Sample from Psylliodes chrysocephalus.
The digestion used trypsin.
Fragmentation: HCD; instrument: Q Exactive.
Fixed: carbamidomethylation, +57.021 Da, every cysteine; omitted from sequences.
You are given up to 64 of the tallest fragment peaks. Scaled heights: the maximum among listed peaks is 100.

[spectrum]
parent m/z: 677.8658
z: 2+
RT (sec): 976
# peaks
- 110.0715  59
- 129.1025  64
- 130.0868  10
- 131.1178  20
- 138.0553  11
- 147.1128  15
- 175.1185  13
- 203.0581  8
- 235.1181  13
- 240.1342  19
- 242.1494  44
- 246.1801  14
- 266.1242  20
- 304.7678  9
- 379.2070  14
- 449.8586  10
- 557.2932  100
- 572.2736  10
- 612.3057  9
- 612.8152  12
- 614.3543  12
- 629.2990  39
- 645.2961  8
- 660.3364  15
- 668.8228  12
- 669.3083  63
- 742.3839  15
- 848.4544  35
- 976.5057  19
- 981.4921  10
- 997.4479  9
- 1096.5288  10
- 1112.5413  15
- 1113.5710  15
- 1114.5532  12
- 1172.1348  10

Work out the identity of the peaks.
y1: 147.1128
y2: 246.1801
y7: 848.4544
y8: 976.5057
y9: 1113.5710
y9^2: 557.2932
b2: 242.1494
b3: 379.2070
b8: 981.4921
y1-18: 129.1025
y1-17: 130.0868
y10-17^2: 612.8152
int QH: 266.1242
imm. H: 110.0715

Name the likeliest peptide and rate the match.
LQHQFQQAQVK
Assignment confidence: 99%
Another precursor seems to contribute: LQNQQIGPNGER (2+), giving y1 175.1185, y5 572.2736, b5 612.3057, y6 629.2990, y7 742.3839, y10 1112.5413